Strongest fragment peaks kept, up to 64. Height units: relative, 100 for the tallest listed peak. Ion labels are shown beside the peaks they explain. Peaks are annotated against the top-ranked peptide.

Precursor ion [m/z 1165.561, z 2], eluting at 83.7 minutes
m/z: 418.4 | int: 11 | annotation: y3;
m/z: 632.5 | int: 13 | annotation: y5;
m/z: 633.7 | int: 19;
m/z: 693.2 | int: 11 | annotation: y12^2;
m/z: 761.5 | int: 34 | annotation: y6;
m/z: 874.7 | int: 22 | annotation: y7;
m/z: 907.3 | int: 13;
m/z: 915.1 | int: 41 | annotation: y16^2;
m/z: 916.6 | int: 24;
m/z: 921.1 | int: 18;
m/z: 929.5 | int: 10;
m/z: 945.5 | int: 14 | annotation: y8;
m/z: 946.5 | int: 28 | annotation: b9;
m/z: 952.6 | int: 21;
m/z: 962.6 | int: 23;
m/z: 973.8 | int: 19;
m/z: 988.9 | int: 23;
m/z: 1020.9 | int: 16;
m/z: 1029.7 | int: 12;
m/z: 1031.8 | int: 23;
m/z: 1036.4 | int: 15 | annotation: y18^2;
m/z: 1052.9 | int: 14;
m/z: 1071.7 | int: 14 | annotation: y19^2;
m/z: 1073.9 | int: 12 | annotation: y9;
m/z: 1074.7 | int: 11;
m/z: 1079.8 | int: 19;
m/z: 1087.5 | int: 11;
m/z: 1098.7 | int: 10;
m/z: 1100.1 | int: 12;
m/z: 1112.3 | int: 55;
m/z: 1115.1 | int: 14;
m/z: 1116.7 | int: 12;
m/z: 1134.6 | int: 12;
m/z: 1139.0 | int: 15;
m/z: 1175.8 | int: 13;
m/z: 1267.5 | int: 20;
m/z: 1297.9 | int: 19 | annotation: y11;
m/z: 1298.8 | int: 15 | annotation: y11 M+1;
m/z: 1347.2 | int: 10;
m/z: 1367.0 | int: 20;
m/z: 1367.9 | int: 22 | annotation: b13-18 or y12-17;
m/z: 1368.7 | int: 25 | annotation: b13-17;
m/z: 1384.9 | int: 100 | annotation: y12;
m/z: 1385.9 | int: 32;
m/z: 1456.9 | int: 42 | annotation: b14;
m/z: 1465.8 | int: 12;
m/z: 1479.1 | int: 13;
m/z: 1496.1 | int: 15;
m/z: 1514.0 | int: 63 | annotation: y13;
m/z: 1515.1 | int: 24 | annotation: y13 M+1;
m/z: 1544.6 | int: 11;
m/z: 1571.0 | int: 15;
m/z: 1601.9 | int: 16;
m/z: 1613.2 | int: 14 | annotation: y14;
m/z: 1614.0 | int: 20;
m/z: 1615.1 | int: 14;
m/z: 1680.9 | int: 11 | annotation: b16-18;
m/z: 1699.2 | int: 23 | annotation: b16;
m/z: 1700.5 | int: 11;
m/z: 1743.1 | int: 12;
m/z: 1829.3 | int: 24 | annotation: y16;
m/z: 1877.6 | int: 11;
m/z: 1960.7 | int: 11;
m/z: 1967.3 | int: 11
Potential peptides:
1. TSALESEVESHSQALETLNER: almost certain, 99%
Modifications: none | Theoretical neutral mass: 2329.1034 Da | Matched intensity: 47% | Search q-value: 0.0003 | Precursor neutral mass: 2329.107 Da | Residues whose order the peaks leave open: T1-S2, L4-E5, S6-E7, H11-S12, T17-L18, N19-R21

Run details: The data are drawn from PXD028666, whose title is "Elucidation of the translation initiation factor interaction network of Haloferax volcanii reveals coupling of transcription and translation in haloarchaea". Species of origin: Haloferax volcanii. Sample conditions: material: cytoplasmic extract, nickel affinity eluate; extract: His6-tag co-affinity isolation, tryptic digest. The digest was prepared with trypsin. The instrument in this experiment was LTQ Orbitrap Velos; ions were fragmented by CID. Fragments were measured at unit resolution, so match them within 0.5 m/z.